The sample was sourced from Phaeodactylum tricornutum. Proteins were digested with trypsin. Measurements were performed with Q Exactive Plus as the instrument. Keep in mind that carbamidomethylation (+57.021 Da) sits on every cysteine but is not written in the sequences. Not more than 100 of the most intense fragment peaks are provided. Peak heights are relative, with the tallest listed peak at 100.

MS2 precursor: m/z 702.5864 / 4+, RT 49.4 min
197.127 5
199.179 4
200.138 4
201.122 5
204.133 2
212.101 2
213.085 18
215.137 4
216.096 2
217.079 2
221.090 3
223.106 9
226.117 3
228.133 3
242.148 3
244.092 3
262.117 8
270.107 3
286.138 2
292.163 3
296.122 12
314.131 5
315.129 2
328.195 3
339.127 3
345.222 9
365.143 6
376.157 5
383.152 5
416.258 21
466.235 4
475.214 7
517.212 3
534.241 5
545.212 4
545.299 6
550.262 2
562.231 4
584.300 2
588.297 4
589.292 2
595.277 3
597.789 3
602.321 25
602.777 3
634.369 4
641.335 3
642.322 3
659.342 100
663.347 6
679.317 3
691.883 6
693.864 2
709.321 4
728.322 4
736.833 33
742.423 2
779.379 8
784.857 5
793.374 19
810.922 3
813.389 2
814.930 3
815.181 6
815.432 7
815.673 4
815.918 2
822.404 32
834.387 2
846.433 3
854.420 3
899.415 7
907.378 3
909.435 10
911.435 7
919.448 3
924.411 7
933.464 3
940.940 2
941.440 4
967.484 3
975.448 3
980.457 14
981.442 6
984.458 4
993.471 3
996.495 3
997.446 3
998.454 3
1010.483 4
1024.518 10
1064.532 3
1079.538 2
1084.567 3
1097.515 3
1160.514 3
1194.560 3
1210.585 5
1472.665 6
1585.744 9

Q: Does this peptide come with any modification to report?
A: No, nothing to report.

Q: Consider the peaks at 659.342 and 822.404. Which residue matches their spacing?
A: Gap of 163.062 observed, consistent with residue mass 163.063 for tyrosine (Y).

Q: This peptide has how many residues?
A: Number of residues: 27.

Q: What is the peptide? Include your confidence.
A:
* GGFNWGGGKHPVYDIPDTSYGGEAGLR	very strong, 99%

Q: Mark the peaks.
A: 197.127 = int(PV), 213.085 = int(PD), 217.079 = int(DT), 221.090 = int(YG), 242.148 = int(AGL), 244.092 = int(GGE), 262.117 = b3, 296.122 = int(PDT-H2O), 314.131 = int(PDT), 315.129 = int(GGEA), 328.195 = y3-NH3, 345.222 = y3, 365.143 = int(SYGG), 376.157 = b4, 416.258 = y4, 475.214 = int(PVYD), 534.241 = a5, 545.212 = b5-NH3, 545.299 = y5, 562.231 = b5, 588.297 = int(PVYDI), 597.789 = b12++, 602.321 = y6, 602.777 = y12-H2O++, 641.335 = y7-H2O, 659.342 = y7, 679.317 = b13++, 728.322 = b14-NH3++, 736.833 = b14++, 784.857 = b15-NH3++, 793.374 = b15++, 822.404 = y8, 899.415 = b17++, 909.435 = y9, 940.940 = b18-H2O++, 941.440 = b18-H2O++ 13C, 998.454 = b10, 1010.483 = y10, 1194.560 = b12, 1472.665 = b14, 1585.744 = b15

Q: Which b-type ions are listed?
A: b3, b4, b5, b10, b12, b13, b14, b15 and b17.